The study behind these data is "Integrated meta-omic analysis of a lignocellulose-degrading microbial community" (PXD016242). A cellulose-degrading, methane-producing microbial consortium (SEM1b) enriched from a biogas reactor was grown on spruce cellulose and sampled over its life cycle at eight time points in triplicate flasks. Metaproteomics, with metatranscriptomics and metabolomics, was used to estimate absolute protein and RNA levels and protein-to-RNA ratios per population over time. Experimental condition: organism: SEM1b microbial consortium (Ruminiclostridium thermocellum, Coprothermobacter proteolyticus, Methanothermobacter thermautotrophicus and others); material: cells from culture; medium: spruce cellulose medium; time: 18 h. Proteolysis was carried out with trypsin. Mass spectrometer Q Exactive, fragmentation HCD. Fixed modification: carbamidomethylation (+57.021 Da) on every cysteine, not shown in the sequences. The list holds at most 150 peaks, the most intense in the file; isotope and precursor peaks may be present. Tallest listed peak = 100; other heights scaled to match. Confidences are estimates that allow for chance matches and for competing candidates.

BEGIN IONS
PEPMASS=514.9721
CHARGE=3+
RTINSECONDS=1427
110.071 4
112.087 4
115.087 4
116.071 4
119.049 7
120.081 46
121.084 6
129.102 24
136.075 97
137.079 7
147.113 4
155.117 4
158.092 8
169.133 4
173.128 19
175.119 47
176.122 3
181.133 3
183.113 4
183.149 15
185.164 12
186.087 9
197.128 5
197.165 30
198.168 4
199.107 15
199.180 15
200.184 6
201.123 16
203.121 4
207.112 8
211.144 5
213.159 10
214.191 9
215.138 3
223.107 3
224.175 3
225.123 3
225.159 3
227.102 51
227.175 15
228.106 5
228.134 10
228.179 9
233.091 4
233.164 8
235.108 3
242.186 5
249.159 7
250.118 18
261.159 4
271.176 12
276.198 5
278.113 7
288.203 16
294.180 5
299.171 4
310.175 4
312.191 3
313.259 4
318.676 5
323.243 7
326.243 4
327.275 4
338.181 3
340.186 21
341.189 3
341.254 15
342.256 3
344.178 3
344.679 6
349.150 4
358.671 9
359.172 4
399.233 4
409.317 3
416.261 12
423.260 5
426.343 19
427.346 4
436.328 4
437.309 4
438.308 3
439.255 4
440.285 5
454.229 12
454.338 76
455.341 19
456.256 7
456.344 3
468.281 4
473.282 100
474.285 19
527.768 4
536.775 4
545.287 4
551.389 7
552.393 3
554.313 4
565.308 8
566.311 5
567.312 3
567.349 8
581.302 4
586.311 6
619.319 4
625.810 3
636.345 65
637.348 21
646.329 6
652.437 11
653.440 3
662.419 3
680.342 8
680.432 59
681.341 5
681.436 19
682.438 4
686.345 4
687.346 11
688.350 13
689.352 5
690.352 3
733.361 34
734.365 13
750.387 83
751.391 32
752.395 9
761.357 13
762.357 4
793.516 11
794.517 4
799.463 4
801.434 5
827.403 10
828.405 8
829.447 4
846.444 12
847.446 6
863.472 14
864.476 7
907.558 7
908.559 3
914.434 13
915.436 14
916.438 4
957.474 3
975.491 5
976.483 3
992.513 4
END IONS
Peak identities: y1 +R 175.119 | y2 +L 288.203 | y3 +Q 416.261 | y4 +G 473.282 | y5 +Y 636.345 | y5²⁺ 318.676 | y6 +N 750.387 | y7 +I 863.472 | y8 +E 992.513 | y9²⁺ +P 545.287 | b2 +KI 242.186 | b3 +V 341.254 | b4 +I 454.338 | b5 +P 551.389 | b5²⁺ 276.198 | b6 +E 680.432 | b7 +I 793.516 | b8 +N 907.558 | y1-NH3 158.092 | y2-NH3 271.176 | y3-NH3 399.233 | y4-NH3 456.256 | y5-NH3 619.319 | y6-NH3 733.361 | y7-NH3 846.444 | y8-NH3 975.491 | y9-NH3²⁺ 536.775 | b2-H2O 224.175 | b2-NH3 225.159 | b3-H2O 323.243 | b4-H2O 436.328 | b4-NH3 437.309 | b6-H2O 662.419 | a2 214.191 | a3 313.259 | a4 426.343 | a6 652.437 | internal IP-CO 183.149 | internal IV-CO 185.164 | internal GQ 186.087 | internal PE-CO 199.107 | internal IP 211.144 | internal IV 213.159 | internal PE 227.102 | internal IN 228.134 | internal NY-CO 250.118 | internal NY 278.113 | internal GQL 299.171 | internal IVI 326.243 | internal IPE 340.186 | internal YGQ 349.150 | internal VIPE 439.255 | internal PEIN 454.229 | Imm-R-NH3 112.087 | Imm-Y 136.075 | Imm-Y iso1 137.079 | y1 iso1 176.122 | internal PE iso1 228.106 | internal IPE iso1 341.189 | b3 iso1 342.256 | a4 iso1 427.346 | b4 iso1 455.341 | b4 iso2 456.344 | y4 iso1 474.285 | b5 iso1 552.393 | y5 iso1 637.348 | a6 iso1 653.440 | b6 iso1 681.436 | b6 iso2 682.438 | y6-NH3 iso1 734.365 | y6 iso1 751.391 | y6 iso2 752.395 | b7 iso1 794.517 | y7-NH3 iso1 847.446 | y7 iso1 864.476 | b8 iso1 908.559
Peptide: KIVIPEINYGQLR
P(correct): 99%
Runners-up: nothing close
Modifications: none
Molecular formula: C71H119N19O19
Calculated mass: 1541.8930 Da
Mass error: +1.0 ppm
Source protein: OorA subunit of 2-oxoglutarate:acceptor oxidoreductase (COPRO5265_1079, B5Y9E3)
Taxon: Coprothermobacter proteolyticus
Observed mass: 1541.894 Da
Residues whose order the peaks leave open: K1-I2